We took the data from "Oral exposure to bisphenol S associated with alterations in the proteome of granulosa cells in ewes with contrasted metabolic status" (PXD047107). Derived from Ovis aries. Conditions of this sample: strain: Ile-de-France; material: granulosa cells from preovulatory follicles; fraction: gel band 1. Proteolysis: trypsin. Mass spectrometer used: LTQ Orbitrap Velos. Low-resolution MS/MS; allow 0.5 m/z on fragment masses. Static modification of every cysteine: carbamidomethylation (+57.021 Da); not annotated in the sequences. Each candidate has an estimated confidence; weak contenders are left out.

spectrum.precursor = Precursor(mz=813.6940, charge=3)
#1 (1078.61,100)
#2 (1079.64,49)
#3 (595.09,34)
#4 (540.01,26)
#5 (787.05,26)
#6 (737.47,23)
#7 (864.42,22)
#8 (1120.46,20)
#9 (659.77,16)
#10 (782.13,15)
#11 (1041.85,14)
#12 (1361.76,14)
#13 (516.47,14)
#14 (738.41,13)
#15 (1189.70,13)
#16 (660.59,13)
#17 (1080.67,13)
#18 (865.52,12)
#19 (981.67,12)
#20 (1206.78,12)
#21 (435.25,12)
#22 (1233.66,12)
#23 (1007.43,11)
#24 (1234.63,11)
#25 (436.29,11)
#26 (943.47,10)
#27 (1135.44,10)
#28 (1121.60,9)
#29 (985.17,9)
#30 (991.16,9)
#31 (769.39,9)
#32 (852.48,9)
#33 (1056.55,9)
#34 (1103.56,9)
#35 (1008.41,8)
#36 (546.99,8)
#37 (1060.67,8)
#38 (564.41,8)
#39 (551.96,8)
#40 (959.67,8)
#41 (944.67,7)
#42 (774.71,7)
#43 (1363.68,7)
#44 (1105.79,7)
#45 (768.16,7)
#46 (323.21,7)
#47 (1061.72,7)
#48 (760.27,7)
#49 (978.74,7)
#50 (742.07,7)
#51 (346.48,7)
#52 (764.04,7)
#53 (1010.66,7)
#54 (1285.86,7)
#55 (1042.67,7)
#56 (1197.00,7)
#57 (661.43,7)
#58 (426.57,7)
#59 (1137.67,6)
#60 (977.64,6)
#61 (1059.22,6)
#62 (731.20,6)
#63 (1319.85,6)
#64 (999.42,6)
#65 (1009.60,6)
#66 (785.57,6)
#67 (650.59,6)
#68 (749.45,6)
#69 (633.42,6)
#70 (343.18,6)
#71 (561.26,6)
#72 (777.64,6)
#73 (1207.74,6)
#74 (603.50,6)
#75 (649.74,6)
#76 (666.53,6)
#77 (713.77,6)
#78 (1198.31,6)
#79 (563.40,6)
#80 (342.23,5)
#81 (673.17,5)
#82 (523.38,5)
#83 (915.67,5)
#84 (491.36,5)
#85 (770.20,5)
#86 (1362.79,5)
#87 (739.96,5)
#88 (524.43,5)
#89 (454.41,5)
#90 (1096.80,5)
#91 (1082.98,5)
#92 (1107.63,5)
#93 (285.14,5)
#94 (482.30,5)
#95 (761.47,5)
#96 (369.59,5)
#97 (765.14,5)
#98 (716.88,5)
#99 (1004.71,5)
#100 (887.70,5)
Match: NGGETSEM[+15.9949]YLIQPEDSSKPYR and a sodium ion in place of a proton (+21.982 Da), position not fixed by the fragments
Confidence in the match: 0.90
Precursor neutral mass: 2438.060 Da
Marked peaks: 435.25 [y3], 563.40 [y4], 650.59 [y5], 737.47 [y6], 852.48 [y7], 981.67 [y8], 1078.61 [y9], 540.01 [y9++], 1206.78 [y10], 1319.85 [y11], 991.16 [y16++], 1041.85 [y17++], 1007.43 [b9], 1120.46 [b10], 1233.66 [b11], 1361.76 [b12], 595.09 [y10-H2O++], 738.41 [y6 13C], 1008.41 [b9 13C], 1079.64 [y9 13C], 1121.60 [b10 13C], 1207.74 [y10 13C], 1234.63 [b11 13C], 1362.79 [b12 13C]